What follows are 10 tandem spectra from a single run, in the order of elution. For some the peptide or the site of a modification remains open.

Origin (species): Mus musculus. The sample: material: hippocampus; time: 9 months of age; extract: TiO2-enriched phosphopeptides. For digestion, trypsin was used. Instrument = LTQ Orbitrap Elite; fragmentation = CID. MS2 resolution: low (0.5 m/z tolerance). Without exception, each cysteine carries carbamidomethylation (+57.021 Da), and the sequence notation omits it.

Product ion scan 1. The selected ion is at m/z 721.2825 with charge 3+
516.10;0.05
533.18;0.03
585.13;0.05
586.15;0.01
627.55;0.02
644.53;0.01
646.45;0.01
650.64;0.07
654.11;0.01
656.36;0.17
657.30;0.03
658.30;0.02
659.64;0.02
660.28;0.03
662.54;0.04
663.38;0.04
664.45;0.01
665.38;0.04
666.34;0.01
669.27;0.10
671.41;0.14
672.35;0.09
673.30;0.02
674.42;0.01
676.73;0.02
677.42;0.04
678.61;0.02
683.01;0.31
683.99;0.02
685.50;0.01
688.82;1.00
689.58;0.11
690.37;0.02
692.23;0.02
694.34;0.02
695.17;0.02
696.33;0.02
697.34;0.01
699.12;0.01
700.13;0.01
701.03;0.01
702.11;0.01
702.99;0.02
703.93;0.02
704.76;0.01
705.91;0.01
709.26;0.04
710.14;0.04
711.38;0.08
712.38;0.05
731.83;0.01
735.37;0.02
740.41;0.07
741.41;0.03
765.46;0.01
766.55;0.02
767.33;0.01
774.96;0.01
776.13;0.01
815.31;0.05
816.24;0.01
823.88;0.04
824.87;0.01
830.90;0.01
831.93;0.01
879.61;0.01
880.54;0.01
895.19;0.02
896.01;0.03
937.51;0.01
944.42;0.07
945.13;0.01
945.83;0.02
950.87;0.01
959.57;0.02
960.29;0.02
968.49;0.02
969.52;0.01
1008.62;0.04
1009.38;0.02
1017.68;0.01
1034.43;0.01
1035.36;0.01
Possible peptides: unassigned

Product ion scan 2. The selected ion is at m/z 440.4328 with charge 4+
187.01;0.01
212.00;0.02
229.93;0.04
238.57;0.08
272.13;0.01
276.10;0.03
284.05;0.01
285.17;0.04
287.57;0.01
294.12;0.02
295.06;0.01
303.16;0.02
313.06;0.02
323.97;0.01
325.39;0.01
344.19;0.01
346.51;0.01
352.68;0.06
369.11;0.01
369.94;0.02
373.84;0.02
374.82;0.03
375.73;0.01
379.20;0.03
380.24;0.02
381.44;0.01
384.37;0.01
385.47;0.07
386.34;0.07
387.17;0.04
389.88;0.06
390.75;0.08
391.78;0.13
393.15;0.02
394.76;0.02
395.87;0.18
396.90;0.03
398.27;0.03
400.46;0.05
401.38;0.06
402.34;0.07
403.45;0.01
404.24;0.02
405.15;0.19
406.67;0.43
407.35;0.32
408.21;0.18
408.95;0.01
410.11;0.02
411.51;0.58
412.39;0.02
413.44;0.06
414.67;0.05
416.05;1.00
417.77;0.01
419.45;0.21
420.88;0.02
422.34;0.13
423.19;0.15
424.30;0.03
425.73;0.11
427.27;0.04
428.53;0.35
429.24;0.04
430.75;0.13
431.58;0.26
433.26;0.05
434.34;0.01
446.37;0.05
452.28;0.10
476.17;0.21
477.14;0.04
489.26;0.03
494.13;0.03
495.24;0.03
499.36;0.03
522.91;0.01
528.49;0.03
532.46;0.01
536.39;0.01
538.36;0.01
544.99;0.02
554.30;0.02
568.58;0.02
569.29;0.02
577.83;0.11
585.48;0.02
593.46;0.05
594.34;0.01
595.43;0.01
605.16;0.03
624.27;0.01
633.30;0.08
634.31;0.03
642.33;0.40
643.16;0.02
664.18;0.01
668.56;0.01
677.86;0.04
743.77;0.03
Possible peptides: not identified

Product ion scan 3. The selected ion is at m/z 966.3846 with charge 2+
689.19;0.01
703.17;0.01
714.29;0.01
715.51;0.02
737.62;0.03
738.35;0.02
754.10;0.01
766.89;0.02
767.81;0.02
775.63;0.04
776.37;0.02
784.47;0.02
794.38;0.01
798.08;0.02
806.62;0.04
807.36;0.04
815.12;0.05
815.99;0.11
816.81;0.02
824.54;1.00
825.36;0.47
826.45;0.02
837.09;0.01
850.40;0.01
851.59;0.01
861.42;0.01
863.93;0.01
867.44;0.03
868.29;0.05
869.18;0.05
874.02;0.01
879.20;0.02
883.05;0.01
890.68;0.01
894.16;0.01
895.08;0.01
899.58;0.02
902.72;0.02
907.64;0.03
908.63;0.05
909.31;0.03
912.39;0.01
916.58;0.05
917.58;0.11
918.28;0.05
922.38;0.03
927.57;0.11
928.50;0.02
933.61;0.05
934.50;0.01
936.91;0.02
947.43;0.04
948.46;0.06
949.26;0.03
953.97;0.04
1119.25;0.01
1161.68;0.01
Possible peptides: no confident match

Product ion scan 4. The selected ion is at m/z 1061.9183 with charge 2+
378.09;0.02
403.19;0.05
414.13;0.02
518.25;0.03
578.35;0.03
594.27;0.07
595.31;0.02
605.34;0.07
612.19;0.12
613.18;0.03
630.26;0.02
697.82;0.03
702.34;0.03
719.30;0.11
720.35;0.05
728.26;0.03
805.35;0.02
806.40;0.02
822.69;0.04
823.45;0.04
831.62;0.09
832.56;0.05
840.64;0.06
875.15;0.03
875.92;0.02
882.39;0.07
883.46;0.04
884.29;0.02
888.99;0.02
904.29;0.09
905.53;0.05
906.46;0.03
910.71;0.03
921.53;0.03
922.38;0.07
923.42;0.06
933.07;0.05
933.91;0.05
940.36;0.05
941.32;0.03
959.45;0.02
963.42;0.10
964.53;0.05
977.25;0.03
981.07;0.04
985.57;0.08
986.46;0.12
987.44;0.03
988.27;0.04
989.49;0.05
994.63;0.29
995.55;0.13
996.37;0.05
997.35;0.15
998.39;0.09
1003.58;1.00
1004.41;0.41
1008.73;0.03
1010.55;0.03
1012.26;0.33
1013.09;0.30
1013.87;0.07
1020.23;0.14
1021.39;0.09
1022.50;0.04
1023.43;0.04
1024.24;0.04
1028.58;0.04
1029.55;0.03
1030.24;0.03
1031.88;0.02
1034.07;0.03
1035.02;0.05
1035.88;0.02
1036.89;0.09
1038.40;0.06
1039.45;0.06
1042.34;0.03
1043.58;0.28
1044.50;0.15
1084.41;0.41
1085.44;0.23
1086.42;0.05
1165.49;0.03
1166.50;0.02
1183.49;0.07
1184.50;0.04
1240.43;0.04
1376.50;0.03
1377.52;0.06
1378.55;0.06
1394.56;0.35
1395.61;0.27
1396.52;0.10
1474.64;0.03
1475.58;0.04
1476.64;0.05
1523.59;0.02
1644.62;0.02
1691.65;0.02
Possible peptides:
* EGAS[Phospho]SSEPNVSDYNSDNAAK as its M+1 isotope	good
Modified residues: phosphorylation on S4
Share of listed intensity explained: 36%
Marked peaks:
403.19: y4
414.13: b5-H3PO4
518.25: y5
605.34: y6
630.26: b7-H3PO4
719.30: y7
720.35: y7 13C
728.26: b7
882.39: y8
883.46: y8 13C
922.38: b9-NH3
940.36: b10-H3PO4
941.32: b10-H3PO4 13C
997.35: y9
998.39: y9 13C
1012.26: precursor-H3PO4^2+
1020.23: b10-H2O
1038.40: b10
1084.41: y10
1085.44: y10 13C
1165.49: y11-H2O
1183.49: y11
1184.50: y11 13C
1240.43: b12
1376.50: y13-H2O
1377.52: y13-NH3
1378.55: y13-NH3 13C
1394.56: y13
1395.61: y13 13C
1523.59: y14

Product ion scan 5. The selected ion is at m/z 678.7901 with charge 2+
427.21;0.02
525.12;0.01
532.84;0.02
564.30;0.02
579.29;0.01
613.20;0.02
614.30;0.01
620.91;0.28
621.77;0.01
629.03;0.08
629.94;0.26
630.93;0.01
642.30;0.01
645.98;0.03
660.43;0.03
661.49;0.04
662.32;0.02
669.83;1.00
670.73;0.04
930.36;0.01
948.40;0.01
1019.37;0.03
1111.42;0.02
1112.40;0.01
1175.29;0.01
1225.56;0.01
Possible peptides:
* EYEEEIHS[Phospho]LK	good
Modified residues: phosphorylation on S8
Share of listed intensity explained: 67%
Marked peaks:
427.21: y3
564.30: y4
579.29: y5-H3PO4
629.94: precursor-H3PO4^2+
660.43: y5-NH3
669.83: precursor-H2O^2+
930.36: b7
1112.40: b9-H3PO4

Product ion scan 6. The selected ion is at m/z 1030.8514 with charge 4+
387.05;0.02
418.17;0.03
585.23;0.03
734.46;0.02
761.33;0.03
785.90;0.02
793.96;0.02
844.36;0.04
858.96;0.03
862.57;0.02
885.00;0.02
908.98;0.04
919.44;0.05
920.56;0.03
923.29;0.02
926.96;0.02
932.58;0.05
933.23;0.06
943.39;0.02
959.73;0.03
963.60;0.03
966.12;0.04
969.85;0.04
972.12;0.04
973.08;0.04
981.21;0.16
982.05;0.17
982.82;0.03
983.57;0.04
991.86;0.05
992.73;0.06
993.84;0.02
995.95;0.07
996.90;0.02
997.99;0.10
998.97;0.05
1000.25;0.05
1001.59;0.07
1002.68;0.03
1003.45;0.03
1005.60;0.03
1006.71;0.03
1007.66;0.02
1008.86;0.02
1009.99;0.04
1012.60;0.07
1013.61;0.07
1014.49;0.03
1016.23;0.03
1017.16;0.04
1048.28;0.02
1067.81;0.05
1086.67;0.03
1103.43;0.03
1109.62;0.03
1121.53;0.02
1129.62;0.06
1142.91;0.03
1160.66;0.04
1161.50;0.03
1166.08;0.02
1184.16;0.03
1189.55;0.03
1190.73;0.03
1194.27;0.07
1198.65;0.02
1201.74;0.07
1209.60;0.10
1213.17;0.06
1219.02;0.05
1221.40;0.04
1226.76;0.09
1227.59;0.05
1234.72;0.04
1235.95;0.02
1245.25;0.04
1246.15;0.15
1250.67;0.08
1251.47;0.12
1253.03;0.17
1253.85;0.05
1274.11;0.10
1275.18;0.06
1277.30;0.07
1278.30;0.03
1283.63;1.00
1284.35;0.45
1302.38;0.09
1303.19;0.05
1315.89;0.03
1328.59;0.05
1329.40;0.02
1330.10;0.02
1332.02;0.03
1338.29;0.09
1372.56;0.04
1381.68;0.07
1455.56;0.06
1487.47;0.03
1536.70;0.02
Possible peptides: not identified

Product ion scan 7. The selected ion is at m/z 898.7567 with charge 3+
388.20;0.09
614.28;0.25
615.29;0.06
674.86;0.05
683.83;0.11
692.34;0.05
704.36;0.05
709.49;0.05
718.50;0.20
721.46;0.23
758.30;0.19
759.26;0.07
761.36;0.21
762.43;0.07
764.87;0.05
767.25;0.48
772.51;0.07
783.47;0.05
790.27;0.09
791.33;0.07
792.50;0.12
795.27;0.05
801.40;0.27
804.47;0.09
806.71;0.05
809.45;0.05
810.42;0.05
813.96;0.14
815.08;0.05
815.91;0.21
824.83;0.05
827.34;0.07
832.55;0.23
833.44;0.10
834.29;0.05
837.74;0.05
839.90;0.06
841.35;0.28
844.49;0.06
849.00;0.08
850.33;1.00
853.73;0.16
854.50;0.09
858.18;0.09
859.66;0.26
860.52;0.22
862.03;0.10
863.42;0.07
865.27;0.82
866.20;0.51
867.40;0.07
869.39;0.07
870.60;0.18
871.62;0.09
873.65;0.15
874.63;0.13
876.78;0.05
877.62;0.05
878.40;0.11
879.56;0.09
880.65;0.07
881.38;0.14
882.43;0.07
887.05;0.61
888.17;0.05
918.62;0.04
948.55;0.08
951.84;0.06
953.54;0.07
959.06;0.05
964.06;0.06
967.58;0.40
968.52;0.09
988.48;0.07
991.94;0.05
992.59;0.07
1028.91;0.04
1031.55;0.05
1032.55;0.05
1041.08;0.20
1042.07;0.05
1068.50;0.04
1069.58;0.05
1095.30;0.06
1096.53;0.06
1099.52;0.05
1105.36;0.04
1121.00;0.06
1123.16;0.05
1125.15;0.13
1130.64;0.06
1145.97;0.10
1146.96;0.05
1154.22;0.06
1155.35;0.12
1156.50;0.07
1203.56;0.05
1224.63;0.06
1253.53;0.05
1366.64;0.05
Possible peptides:
* AVGSMPT[Phospho]AGSAGSVPENLNLFPEPGSK	speculative
* AVGS[Phospho]MPTAGSAGSVPENLNLFPEPGSK	speculative
* AVGSMPTAGSAGS[Phospho]VPENLNLFPEPGSK	speculative
* AVGSMPTAGS[Phospho]AGSVPENLNLFPEPGSK	speculative
Too few site-determining ions to place the modification firmly.
Marked peaks (first sequence):
388.20: y4
614.28: y6
615.29: y6 13C
721.46: y13^2+
761.36: y7
762.43: y7 13C
767.25: a8
795.27: b8
841.35: b10-H3PO4
853.73: b18^2+
862.03: b19-H3PO4^2+
878.40: y17^2+
918.62: b20-H3PO4^2+
967.58: b20^2+
988.48: y9
1041.08: b21^2+
1125.15: y22^2+
1253.53: b14

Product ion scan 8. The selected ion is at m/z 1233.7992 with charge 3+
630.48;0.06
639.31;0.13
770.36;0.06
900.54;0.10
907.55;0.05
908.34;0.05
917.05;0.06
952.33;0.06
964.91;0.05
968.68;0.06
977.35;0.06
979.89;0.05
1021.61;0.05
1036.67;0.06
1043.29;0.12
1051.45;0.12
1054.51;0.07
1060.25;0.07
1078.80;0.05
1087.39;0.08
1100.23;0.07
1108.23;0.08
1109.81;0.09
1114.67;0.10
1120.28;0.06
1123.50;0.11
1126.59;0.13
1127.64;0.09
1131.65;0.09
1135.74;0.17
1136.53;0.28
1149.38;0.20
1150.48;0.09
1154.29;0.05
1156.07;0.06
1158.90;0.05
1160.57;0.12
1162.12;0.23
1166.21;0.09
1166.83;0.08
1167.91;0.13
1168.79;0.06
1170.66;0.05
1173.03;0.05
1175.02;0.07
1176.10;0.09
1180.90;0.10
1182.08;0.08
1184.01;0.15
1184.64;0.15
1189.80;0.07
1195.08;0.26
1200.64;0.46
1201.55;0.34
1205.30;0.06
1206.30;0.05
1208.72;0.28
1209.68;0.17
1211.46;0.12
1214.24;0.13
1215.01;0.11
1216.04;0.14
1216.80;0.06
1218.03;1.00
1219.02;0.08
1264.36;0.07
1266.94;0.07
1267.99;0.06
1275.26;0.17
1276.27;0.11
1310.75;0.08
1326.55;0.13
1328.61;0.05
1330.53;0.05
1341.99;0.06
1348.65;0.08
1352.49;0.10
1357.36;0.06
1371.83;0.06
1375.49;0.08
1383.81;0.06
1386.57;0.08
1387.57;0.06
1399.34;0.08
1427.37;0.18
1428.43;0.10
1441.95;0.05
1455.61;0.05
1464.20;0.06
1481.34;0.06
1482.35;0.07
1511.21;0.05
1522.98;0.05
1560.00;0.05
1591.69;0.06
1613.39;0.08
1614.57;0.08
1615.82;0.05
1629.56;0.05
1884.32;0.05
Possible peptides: unassigned

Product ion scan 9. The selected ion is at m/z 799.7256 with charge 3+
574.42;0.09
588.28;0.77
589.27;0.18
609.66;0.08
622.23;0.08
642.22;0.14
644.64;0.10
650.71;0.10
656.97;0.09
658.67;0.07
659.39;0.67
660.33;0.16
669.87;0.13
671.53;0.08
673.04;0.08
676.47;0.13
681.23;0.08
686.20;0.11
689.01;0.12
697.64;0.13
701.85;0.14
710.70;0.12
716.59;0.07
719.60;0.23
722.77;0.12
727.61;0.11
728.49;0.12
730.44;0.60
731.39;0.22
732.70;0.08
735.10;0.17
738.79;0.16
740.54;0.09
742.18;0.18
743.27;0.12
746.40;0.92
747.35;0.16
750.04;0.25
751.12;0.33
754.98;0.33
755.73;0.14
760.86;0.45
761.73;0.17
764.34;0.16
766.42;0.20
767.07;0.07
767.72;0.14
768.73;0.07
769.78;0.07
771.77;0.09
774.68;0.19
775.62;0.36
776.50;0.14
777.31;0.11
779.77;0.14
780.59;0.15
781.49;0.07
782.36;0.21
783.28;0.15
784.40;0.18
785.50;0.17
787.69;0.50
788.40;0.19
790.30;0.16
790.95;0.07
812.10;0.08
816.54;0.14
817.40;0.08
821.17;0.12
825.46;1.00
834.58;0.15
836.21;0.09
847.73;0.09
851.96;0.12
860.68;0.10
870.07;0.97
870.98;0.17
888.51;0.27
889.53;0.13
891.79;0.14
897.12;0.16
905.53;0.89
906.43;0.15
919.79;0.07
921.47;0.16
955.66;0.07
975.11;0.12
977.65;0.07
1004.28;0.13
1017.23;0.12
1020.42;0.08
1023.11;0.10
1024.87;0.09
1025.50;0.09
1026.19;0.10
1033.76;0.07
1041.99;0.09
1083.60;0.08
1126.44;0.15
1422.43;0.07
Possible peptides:
* T[Phospho]IDTSPPVDIFATASAAAPVSSAK	good
Modified residues: phosphorylation on T1
Share of listed intensity explained: 39%
Marked peaks:
588.28: y6
589.27: y6 13C
659.39: y7
660.33: y7 13C
730.44: y8
731.39: y8 13C
746.40: b14-H2O^2+
750.04: b15-H3PO4^2+
821.17: b17-H3PO4^2+
825.46: b16-H2O^2+
834.58: b16^2+
851.96: y18^2+
870.07: b17^2+
888.51: y10
889.53: y10 13C
905.53: b18^2+

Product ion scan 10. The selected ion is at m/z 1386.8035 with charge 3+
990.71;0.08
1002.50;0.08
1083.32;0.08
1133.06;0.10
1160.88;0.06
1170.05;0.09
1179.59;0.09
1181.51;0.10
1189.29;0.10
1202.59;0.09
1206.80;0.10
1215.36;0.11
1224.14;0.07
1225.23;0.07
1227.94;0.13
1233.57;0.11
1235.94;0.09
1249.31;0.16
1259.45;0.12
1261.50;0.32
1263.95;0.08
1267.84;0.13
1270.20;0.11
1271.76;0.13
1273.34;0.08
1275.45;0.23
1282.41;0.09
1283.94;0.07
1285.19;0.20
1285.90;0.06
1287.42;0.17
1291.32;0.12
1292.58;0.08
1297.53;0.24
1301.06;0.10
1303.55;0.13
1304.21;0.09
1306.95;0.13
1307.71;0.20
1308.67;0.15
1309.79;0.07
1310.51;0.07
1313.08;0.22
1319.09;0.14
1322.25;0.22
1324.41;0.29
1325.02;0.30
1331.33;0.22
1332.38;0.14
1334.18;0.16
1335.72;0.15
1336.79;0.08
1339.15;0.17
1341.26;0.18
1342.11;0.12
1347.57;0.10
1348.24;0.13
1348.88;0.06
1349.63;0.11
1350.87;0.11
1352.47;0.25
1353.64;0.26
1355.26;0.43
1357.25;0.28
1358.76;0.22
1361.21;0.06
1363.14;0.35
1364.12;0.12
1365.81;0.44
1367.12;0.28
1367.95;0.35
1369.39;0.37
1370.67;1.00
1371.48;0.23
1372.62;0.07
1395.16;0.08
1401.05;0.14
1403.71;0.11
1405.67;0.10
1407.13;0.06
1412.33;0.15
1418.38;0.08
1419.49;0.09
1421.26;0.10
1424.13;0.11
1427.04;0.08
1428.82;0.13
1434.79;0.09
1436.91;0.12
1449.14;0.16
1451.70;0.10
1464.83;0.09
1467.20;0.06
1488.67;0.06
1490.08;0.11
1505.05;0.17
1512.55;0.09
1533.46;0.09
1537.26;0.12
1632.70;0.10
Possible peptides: unknown